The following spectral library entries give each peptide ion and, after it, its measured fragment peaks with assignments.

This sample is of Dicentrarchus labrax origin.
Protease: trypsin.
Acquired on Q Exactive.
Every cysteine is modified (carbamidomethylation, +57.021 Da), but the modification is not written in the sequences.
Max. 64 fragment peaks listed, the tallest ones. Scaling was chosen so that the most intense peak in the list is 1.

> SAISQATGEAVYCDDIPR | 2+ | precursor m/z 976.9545
159.076 [0.222] b_2
175.119 [0.207] y_1
181.061 [0.051]
198.087 [0.067] int SQ-H2O
200.103 [0.060] int QA
201.087 [0.057] int EA
201.123 [0.114] int IS
212.103 [0.062]
216.098 [0.361] int SQ
227.139 [0.109]
254.150 [0.077] b_3-H2O
255.145 [0.102] y_2-NH3
258.108 [0.063] int GEA
269.124 [0.058] int SQA-H2O
272.157 [0.197] b_3
272.172 [0.775] y_2
283.345 [0.046]
287.135 [0.167] int SQA
311.171 [0.081] int ISQ-H2O
329.182 [0.096] int ISQ
339.130 [0.046]
341.181 [0.152] b_4-H2O
353.145 [0.056]
356.155 [0.151]
359.156 [0.072] int ATGE
359.192 [0.193] b_4
370.172 [0.090]
385.255 [0.559] y_3
388.182 [0.081] int SQAT
400.218 [0.090] int AISQ
409.183 [0.063]
410.167 [0.054]
427.193 [0.121]
445.205 [0.062]
469.240 [0.128] b_5-H2O
487.251 [0.075] b_5
500.282 [0.416] y_4
510.231 [0.048]
540.278 [0.108] b_6-H2O
541.266 [0.063] b_6-NH3
546.251 [0.056]
554.154 [0.050] int YCDD
556.235 [0.054]
558.287 [0.166] b_6
615.310 [0.117] y_5
641.324 [0.050] b_7-H2O
653.225 [0.053]
775.340 [0.391] y_6
827.388 [0.073] b_9-H2O
898.428 [0.077] b_10-H2O
916.435 [0.069] b_10
938.403 [0.983] y_7
1037.471 [0.534] y_8
1108.509 [0.868] y_9
1237.549 [0.265] y_10
1294.573 [0.904] y_11
1377.616 [0.055] y_12-H2O
1395.621 [1.000] y_12
1448.640 [0.092] y_13-H2O
1466.655 [0.667] y_13
1577.694 [0.098] y_14-NH3
1594.715 [0.109] y_14
1681.746 [0.116] b_16
1770.974 [0.046]
Reliability: confident